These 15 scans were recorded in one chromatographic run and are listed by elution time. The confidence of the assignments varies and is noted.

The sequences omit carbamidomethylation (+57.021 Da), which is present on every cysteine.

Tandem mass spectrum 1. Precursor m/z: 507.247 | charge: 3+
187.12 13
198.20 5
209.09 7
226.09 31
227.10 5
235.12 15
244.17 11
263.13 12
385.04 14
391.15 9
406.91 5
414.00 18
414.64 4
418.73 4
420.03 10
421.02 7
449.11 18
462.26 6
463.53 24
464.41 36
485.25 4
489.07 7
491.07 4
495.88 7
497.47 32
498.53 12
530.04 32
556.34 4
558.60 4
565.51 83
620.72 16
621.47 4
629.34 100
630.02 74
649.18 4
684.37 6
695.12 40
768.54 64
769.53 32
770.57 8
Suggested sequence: MMQAMSRPLNANR (very strong, 99%)
Chemical formula: C60H106N22O18S3
Cleavages seen: 6 of 12
Interpreted peaks:
187.12 13 ?
198.20 5 ?
209.09 7 ?
226.09 31 ?
227.10 5 ?
235.12 15 a2
244.17 11 ?
263.13 12 b2
385.04 14 ?
391.15 9 b3
406.91 5 ?
414.00 18 ?
414.64 4 ?
418.73 4 b7^2+
420.03 10 y11^3+
421.02 7 ?
449.11 18 ?
462.26 6 b4
463.53 24 ?
464.41 36 y8^2+
485.25 4 ?
489.07 7 ?
491.07 4 ?
495.88 7 ?
497.47 32 ?
498.53 12 ?
530.04 32 y9^2+
556.34 4 y10-H2O^2+
558.60 4 ?
565.51 83 y10^2+
620.72 16 y11-H2O^2+ or y11-NH3^2+
621.47 4 ?
629.34 100 y11^2+
630.02 74 ?
649.18 4 ?
684.37 6 y6
695.12 40 y12^2+
768.54 64 ?
769.53 32 ?
770.57 8 ?

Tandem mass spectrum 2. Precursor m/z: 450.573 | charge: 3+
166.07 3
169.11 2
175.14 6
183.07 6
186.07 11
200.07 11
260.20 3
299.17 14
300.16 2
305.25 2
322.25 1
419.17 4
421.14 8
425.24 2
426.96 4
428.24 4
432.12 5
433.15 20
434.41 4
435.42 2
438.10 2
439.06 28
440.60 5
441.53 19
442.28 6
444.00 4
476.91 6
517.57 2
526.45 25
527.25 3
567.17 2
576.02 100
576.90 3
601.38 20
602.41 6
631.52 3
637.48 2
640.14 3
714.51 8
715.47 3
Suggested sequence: AQVVDHFQLHR (very strong, 99%)
Chemical formula: C60H92N20O16
Cleavages seen: 6 of 10
Interpreted peaks:
166.07 3 ?
169.11 2 ?
175.14 6 y1
183.07 6 b2-NH3
186.07 11 ?
200.07 11 b2
260.20 3 ?
299.17 14 b3
300.16 2 ?
305.25 2 ?
322.25 1 ?
419.17 4 y6^2+
421.14 8 ?
425.24 2 y3
426.96 4 ?
428.24 4 ?
432.12 5 ?
433.15 20 ?
434.41 4 ?
435.42 2 ?
438.10 2 ?
439.06 28 ?
440.60 5 ?
441.53 19 ?
442.28 6 ?
444.00 4 ?
476.91 6 y7^2+
517.57 2 ?
526.45 25 y8^2+
527.25 3 ?
567.17 2 ?
576.02 100 y9^2+
576.90 3 ?
601.38 20 ?
602.41 6 ?
631.52 3 ?
637.48 2 ?
640.14 3 ?
714.51 8 ?
715.47 3 ?

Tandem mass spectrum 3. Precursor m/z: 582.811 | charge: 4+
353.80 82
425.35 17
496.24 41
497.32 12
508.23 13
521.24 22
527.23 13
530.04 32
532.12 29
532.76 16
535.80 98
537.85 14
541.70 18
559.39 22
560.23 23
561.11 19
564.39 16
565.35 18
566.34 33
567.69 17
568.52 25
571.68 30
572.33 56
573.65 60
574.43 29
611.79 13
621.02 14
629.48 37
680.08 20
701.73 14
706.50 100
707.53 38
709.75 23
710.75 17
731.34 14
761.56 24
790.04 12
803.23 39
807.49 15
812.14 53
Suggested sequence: HAVLHDQNKVDTYTPLAHIR (very strong, 99%)
Chemical formula: C103H162N32O30
Cleavages seen: 8 of 19
Interpreted peaks:
353.80 82 y6^2+
425.35 17 y3
496.24 41 y4
497.32 12 y4 M+1
508.23 13 ?
521.24 22 ?
527.23 13 ?
530.04 32 ?
532.12 29 ?
532.76 16 ?
535.80 98 ?
537.85 14 ?
541.70 18 ?
559.39 22 ?
560.23 23 ?
561.11 19 ?
564.39 16 ?
565.35 18 ?
566.34 33 ?
567.69 17 ?
568.52 25 ?
571.68 30 b10^2+
572.33 56 ?
573.65 60 ?
574.43 29 ?
611.79 13 ?
621.02 14 ?
629.48 37 b11^2+
680.08 20 b12^2+
701.73 14 ?
706.50 100 y6
707.53 38 ?
709.75 23 ?
710.75 17 ?
731.34 14 y19^3+
761.56 24 b13^2+
790.04 12 ?
803.23 39 ?
807.49 15 y7
812.14 53 b14^2+

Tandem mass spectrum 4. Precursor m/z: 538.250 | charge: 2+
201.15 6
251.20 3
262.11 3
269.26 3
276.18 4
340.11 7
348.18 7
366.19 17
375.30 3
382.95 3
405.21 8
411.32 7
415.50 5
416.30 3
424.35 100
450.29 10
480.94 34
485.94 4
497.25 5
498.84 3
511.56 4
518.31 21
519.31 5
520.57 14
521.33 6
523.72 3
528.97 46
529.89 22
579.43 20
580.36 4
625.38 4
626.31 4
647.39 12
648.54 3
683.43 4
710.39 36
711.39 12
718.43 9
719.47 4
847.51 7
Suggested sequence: DLHMEFQR (very strong, 99%)
Chemical formula: C46H70N14O14S
Cleavages seen: 5 of 7
Interpreted peaks:
201.15 6 a2
251.20 3 ?
262.11 3 ?
269.26 3 ?
276.18 4 ?
340.11 7 ?
348.18 7 b3-H2O
366.19 17 b3
375.30 3 ?
382.95 3 ?
405.21 8 ?
411.32 7 ?
415.50 5 ?
416.30 3 ?
424.35 100 y6^2+
450.29 10 y3
480.94 34 y7^2+
485.94 4 ?
497.25 5 b4
498.84 3 ?
511.56 4 ?
518.31 21 ?
519.31 5 ?
520.57 14 ?
521.33 6 ?
523.72 3 ?
528.97 46 precursor-H2O^2+
529.89 22 ?
579.43 20 y4
580.36 4 y4 M+1
625.38 4 ?
626.31 4 b5
647.39 12 ?
648.54 3 ?
683.43 4 ?
710.39 36 y5
711.39 12 y5 M+1
718.43 9 ?
719.47 4 ?
847.51 7 y6

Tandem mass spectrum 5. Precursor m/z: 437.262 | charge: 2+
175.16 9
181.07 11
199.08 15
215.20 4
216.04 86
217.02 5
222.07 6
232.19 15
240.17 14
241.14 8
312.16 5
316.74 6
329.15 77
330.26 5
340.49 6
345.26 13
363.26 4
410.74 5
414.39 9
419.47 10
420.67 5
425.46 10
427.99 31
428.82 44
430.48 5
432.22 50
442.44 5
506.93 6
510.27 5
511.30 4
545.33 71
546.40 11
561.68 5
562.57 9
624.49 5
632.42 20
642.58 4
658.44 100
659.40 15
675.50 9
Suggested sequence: SQLLSIGR (very strong, 99%)
Chemical formula: C37H68N12O12
Cleavages seen: 6 of 7
Interpreted peaks:
175.16 9 y1
181.07 11 ?
199.08 15 b2-NH3
215.20 4 y2-NH3
216.04 86 b2
217.02 5 ?
222.07 6 ?
232.19 15 y2
240.17 14 ?
241.14 8 ?
312.16 5 b3-NH3
316.74 6 ?
329.15 77 b3
330.26 5 ?
340.49 6 ?
345.26 13 y3
363.26 4 ?
410.74 5 ?
414.39 9 ?
419.47 10 ?
420.67 5 ?
425.46 10 ?
427.99 31 precursor-H2O^2+
428.82 44 ?
430.48 5 ?
432.22 50 y4
442.44 5 ?
506.93 6 ?
510.27 5 ?
511.30 4 ?
545.33 71 y5
546.40 11 y5 M+1
561.68 5 ?
562.57 9 ?
624.49 5 b6-H2O
632.42 20 ?
642.58 4 ?
658.44 100 y6
659.40 15 y6 M+1
675.50 9 ?

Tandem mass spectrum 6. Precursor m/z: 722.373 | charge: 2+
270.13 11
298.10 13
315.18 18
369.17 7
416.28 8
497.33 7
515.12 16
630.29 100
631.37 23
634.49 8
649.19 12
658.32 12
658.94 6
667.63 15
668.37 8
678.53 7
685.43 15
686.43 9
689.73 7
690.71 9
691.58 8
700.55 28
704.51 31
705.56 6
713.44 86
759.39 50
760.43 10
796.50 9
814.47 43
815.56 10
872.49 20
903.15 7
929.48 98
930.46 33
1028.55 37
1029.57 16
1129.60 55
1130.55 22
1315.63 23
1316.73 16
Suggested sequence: KWTVGLEPCTPR (very strong, 99%)
Chemical formula: C64H102N18O18S
Cleavages seen: 7 of 11
Interpreted peaks:
270.13 11 ?
298.10 13 b2-NH3
315.18 18 b2
369.17 7 ?
416.28 8 b3
497.33 7 b4-H2O
515.12 16 ?
630.29 100 y5
631.37 23 y5 M+1
634.49 8 ?
649.19 12 ?
658.32 12 y11^2+
658.94 6 ?
667.63 15 ?
668.37 8 b6-NH3
678.53 7 ?
685.43 15 b6
686.43 9 ?
689.73 7 ?
690.71 9 ?
691.58 8 ?
700.55 28 ?
704.51 31 ?
705.56 6 ?
713.44 86 precursor-H2O^2+
759.39 50 y6
760.43 10 y6 M+1
796.50 9 b7-H2O
814.47 43 b7
815.56 10 b7 M+1
872.49 20 y7
903.15 7 ?
929.48 98 y8
930.46 33 y8 M+1
1028.55 37 y9
1029.57 16 y9 M+1
1129.60 55 y10
1130.55 22 y10 M+1
1315.63 23 y11
1316.73 16 y11 M+1

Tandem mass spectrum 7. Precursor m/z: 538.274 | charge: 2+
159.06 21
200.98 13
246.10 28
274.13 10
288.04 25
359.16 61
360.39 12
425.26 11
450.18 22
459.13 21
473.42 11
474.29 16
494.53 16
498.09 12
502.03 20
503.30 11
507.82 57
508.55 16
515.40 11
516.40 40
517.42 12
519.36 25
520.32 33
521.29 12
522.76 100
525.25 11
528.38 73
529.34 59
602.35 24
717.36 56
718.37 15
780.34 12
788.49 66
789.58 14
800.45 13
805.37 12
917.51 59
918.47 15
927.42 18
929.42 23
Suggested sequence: SAEADGWLVK (very strong, 99%)
Chemical formula: C48H74N12O16
Cleavages seen: 6 of 9
Interpreted peaks:
159.06 21 ?
200.98 13 ?
246.10 28 y2
274.13 10 ?
288.04 25 b3
359.16 61 b4 or y3
360.39 12 ?
425.26 11 ?
450.18 22 ?
459.13 21 y8^2+
473.42 11 ?
474.29 16 b5
494.53 16 ?
498.09 12 ?
502.03 20 ?
503.30 11 ?
507.82 57 ?
508.55 16 ?
515.40 11 ?
516.40 40 ?
517.42 12 ?
519.36 25 ?
520.32 33 ?
521.29 12 ?
522.76 100 ?
525.25 11 ?
528.38 73 ?
529.34 59 ?
602.35 24 y5
717.36 56 y6
718.37 15 y6 M+1
780.34 12 ?
788.49 66 y7
789.58 14 y7 M+1
800.45 13 ?
805.37 12 ?
917.51 59 y8
918.47 15 y8 M+1
927.42 18 ?
929.42 23 b9

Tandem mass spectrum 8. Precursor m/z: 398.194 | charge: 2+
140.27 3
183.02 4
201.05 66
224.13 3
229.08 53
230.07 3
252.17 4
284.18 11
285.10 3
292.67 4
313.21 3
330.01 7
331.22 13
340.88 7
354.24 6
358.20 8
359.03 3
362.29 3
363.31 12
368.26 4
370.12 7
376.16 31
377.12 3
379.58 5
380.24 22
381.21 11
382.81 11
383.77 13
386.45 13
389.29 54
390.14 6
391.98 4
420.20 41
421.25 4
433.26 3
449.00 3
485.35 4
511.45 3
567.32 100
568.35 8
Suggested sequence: DLFGGMR (very strong, 98%)
Chemical formula: C34H54N10O10S
Cleavages seen: 3 of 6
Interpreted peaks:
140.27 3 ?
183.02 4 ?
201.05 66 a2
224.13 3 ?
229.08 53 b2
230.07 3 ?
252.17 4 ?
284.18 11 y5^2+
285.10 3 ?
292.67 4 ?
313.21 3 ?
330.01 7 ?
331.22 13 ?
340.88 7 ?
354.24 6 ?
358.20 8 b3-H2O
359.03 3 ?
362.29 3 ?
363.31 12 y3
368.26 4 ?
370.12 7 ?
376.16 31 b3
377.12 3 b3 M+1
379.58 5 ?
380.24 22 ?
381.21 11 ?
382.81 11 ?
383.77 13 ?
386.45 13 ?
389.29 54 precursor-H2O^2+
390.14 6 ?
391.98 4 ?
420.20 41 y4
421.25 4 y4 M+1
433.26 3 b4
449.00 3 ?
485.35 4 ?
511.45 3 ?
567.32 100 y5
568.35 8 y5 M+1

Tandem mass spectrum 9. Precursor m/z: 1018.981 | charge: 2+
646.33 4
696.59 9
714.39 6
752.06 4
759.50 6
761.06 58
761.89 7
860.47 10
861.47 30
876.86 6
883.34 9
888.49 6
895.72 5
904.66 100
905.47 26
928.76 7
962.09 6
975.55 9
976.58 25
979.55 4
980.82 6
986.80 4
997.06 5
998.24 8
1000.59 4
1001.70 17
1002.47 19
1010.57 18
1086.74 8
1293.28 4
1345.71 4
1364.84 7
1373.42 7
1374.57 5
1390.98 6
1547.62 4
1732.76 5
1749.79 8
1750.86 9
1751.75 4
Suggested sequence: NDATDEAFREELASAELR (strong, 90%)
Chemical formula: C84H133N25O34
Cleavages seen: 6 of 17
Interpreted peaks:
646.33 4 ?
696.59 9 y12^2+ or b12^2+
714.39 6 ?
752.06 4 y13-H2O^2+
759.50 6 y7
761.06 58 y13^2+
761.89 7 ?
860.47 10 ?
861.47 30 ?
876.86 6 ?
883.34 9 ?
888.49 6 y8
895.72 5 ?
904.66 100 y16^2+
905.47 26 ?
928.76 7 ?
962.09 6 y17^2+
975.55 9 ?
976.58 25 ?
979.55 4 ?
980.82 6 ?
986.80 4 ?
997.06 5 ?
998.24 8 ?
1000.59 4 y9-NH3
1001.70 17 ?
1002.47 19 b9-H2O
1010.57 18 ?
1086.74 8 ?
1293.28 4 ?
1345.71 4 ?
1364.84 7 ?
1373.42 7 ?
1374.57 5 ?
1390.98 6 ?
1547.62 4 ?
1732.76 5 b16-NH3
1749.79 8 b16
1750.86 9 b16 M+1
1751.75 4 ?

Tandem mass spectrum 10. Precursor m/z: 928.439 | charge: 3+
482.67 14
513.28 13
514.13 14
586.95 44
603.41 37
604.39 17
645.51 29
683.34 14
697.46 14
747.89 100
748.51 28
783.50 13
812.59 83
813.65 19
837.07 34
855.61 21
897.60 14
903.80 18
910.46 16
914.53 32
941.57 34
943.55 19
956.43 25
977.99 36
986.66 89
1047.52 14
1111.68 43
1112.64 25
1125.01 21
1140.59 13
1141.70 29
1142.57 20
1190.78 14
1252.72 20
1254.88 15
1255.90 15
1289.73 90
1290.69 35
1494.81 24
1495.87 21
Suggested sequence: HVCCATNISFVPDGNPAMPEVALAGR (weak, 60%)
Interpreted peaks:
482.67 14 ?
513.28 13 ?
514.13 14 ?
586.95 44 ?
603.41 37 ?
604.39 17 ?
645.51 29 b11^2+
683.34 14 ?
697.46 14 y7-H2O
747.89 100 y15^2+
748.51 28 ?
783.50 13 ?
812.59 83 y8
813.65 19 y8 M+1
837.07 34 b15^2+
855.61 21 ?
897.60 14 ?
903.80 18 ?
910.46 16 ?
914.53 32 y18^2+
941.57 34 ?
943.55 19 y9
956.43 25 b8
977.99 36 ?
986.66 89 b18^2+
1047.52 14 ?
1111.68 43 y11
1112.64 25 y11 M+1
1125.01 21 ?
1140.59 13 ?
1141.70 29 ?
1142.57 20 ?
1190.78 14 ?
1252.72 20 ?
1254.88 15 ?
1255.90 15 ?
1289.73 90 b11
1290.69 35 b11 M+1
1494.81 24 y15
1495.87 21 y15 M+1

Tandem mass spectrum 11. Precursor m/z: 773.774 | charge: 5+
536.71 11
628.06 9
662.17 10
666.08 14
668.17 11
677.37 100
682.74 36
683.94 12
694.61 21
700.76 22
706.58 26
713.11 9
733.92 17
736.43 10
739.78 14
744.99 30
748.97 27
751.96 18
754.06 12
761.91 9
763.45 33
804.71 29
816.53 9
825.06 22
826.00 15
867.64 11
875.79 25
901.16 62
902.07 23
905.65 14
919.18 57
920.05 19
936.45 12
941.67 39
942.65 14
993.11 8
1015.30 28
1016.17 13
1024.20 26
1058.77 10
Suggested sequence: TYVLVHSRPLAELQCNFSTCTGDNIDISHDVFR (strong, 90%)
Chemical formula: C167H258N48O54S2
Cleavages seen: 6 of 32
Interpreted peaks:
536.71 11 ?
628.06 9 ?
662.17 10 ?
666.08 14 ?
668.17 11 ?
677.37 100 b17^3+
682.74 36 ?
683.94 12 ?
694.61 21 ?
700.76 22 ?
706.58 26 ?
713.11 9 ?
733.92 17 ?
736.43 10 ?
739.78 14 ?
744.99 30 y13^2+
748.97 27 ?
751.96 18 ?
754.06 12 ?
761.91 9 ?
763.45 33 ?
804.71 29 b14^2+
816.53 9 ?
825.06 22 y14^2+
826.00 15 ?
867.64 11 ?
875.79 25 ?
901.16 62 ?
902.07 23 ?
905.65 14 ?
919.18 57 y16^2+
920.05 19 ?
936.45 12 ?
941.67 39 b16^2+
942.65 14 ?
993.11 8 ?
1015.30 28 b17^2+
1016.17 13 ?
1024.20 26 ?
1058.77 10 b18^2+

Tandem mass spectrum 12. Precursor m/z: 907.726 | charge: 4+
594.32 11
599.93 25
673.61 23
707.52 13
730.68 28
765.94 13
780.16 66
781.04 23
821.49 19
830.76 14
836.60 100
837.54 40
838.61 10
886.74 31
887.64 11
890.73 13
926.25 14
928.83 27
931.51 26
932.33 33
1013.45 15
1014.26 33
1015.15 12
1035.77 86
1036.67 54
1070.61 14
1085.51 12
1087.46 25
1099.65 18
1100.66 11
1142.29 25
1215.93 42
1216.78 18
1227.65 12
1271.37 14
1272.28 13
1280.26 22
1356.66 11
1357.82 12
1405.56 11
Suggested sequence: RIGPIGLEPHQFNVPAELGFVEQYDNLQYKR (very strong, 99%)
Chemical formula: C166H251N45O47
Cleavages seen: 14 of 30
Interpreted peaks:
594.32 11 y4 or b6
599.93 25 b11^2+
673.61 23 b12^2+
707.52 13 y5 or b7
730.68 28 b13^2+
765.94 13 ?
780.16 66 b14^2+
781.04 23 ?
821.49 19 y6
830.76 14 y13^2+
836.60 100 b8
837.54 40 b8 M+1
838.61 10 ?
886.74 31 ?
887.64 11 ?
890.73 13 ?
926.25 14 ?
928.83 27 b17^2+
931.51 26 ?
932.33 33 ?
1013.45 15 b19^2+
1014.26 33 ?
1015.15 12 ?
1035.77 86 y17^2+
1036.67 54 ?
1070.61 14 b10
1085.51 12 y18^2+
1087.46 25 b20^2+
1099.65 18 y8
1100.66 11 y8 M+1
1142.29 25 y19^2+
1215.93 42 y20^2+
1216.78 18 ?
1227.65 12 y9
1271.37 14 ?
1272.28 13 ?
1280.26 22 ?
1356.66 11 y10
1357.82 12 y10 M+1
1405.56 11 ?

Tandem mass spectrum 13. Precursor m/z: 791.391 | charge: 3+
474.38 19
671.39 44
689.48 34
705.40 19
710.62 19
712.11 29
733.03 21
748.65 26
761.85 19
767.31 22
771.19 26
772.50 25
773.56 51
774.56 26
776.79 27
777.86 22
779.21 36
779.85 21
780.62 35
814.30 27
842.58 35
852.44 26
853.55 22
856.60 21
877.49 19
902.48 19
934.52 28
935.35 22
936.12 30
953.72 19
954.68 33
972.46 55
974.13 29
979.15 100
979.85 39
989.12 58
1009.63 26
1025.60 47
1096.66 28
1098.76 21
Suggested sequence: VWSTPENPTFQVTTIGYEFR (weak, 60%)
Interpreted peaks:
474.38 19 b4
671.39 44 y5
689.48 34 ?
705.40 19 ?
710.62 19 ?
712.11 29 ?
733.03 21 ?
748.65 26 ?
761.85 19 ?
767.31 22 y6-NH3
771.19 26 ?
772.50 25 ?
773.56 51 ?
774.56 26 ?
776.79 27 ?
777.86 22 ?
779.21 36 ?
779.85 21 y13^2+
780.62 35 ?
814.30 27 b7
842.58 35 b15-H2O^2+
852.44 26 ?
853.55 22 ?
856.60 21 ?
877.49 19 ?
902.48 19 ?
934.52 28 ?
935.35 22 ?
936.12 30 ?
953.72 19 ?
954.68 33 ?
972.46 55 ?
974.13 29 ?
979.15 100 ?
979.85 39 ?
989.12 58 ?
1009.63 26 ?
1025.60 47 ?
1096.66 28 ?
1098.76 21 ?

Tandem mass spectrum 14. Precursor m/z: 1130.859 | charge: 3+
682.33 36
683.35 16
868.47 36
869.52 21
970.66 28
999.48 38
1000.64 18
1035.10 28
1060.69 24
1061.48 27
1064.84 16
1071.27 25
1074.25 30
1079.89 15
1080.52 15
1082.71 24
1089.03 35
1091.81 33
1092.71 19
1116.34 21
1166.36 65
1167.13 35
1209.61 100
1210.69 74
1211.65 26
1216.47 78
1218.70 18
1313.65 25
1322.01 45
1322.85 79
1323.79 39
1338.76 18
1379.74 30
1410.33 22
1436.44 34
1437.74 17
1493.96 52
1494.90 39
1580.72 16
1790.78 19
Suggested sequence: YAGIDDNPTITYKPWDTTEPLMADYGWTR (strong, 90%)
Chemical formula: C154H220N36O49S
Cleavages seen: 9 of 28
Interpreted peaks:
682.33 36 y5
683.35 16 y5 M+1
868.47 36 y7
869.52 21 y7 M+1
970.66 28 ?
999.48 38 y8
1000.64 18 y8 M+1
1035.10 28 ?
1060.69 24 ?
1061.48 27 ?
1064.84 16 ?
1071.27 25 ?
1074.25 30 ?
1079.89 15 ?
1080.52 15 ?
1082.71 24 b19-H2O^2+
1089.03 35 ?
1091.81 33 b19^2+
1092.71 19 ?
1116.34 21 ?
1166.36 65 y19^2+
1167.13 35 ?
1209.61 100 y10
1210.69 74 y10 M+1
1211.65 26 ?
1216.47 78 ?
1218.70 18 ?
1313.65 25 ?
1322.01 45 y22^2+
1322.85 79 ?
1323.79 39 ?
1338.76 18 y11
1379.74 30 ?
1410.33 22 ?
1436.44 34 y24^2+
1437.74 17 ?
1493.96 52 y25^2+
1494.90 39 ?
1580.72 16 ?
1790.78 19 ?

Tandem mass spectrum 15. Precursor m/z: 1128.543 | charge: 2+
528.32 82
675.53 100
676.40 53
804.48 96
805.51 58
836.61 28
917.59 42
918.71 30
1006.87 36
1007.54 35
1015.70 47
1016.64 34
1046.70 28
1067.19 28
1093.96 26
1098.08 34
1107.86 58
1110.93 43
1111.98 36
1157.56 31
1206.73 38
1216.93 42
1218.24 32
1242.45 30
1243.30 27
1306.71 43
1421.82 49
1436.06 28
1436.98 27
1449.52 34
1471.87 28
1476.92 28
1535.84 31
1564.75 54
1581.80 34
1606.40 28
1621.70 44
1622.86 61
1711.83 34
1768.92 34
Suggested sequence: LLGGFFSNNTCQLEFFFSK (very strong, 99%)
Chemical formula: C106H150N24O29S
Cleavages seen: 9 of 18
Interpreted peaks:
528.32 82 y4
675.53 100 y5
676.40 53 y5 M+1
804.48 96 y6
805.51 58 y6 M+1
836.61 28 b8
917.59 42 y7
918.71 30 y7 M+1
1006.87 36 ?
1007.54 35 ?
1015.70 47 y17^2+
1016.64 34 ?
1046.70 28 ?
1067.19 28 ?
1093.96 26 ?
1098.08 34 ?
1107.86 58 ?
1110.93 43 ?
1111.98 36 ?
1157.56 31 ?
1206.73 38 ?
1216.93 42 ?
1218.24 32 ?
1242.45 30 ?
1243.30 27 ?
1306.71 43 y10
1421.82 49 ?
1436.06 28 ?
1436.98 27 ?
1449.52 34 ?
1471.87 28 ?
1476.92 28 ?
1535.84 31 ?
1564.75 54 b14-NH3
1581.80 34 b14
1606.40 28 ?
1621.70 44 y13
1622.86 61 ?
1711.83 34 b15-NH3
1768.92 34 y14

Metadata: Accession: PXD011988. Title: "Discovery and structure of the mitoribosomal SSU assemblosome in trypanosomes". This one is from Trypanosoma brucei brucei TREU927. Affinity-purified small subunit assembly intermediate of the Trypanosoma brucei mitochondrial ribosome was analysed by LC-MS/MS to inventory mitoribosomal proteins and maturation factors. The inventory supported a cryo-EM structure. No comparison groups are designed. Experimental condition: strain: TREU927; material: affinity-purified mitoribosomal small subunit assembly intermediate. The sample was digested using trypsin. Run on LTQ Orbitrap Elite. Fragment tolerance: 0.5 m/z.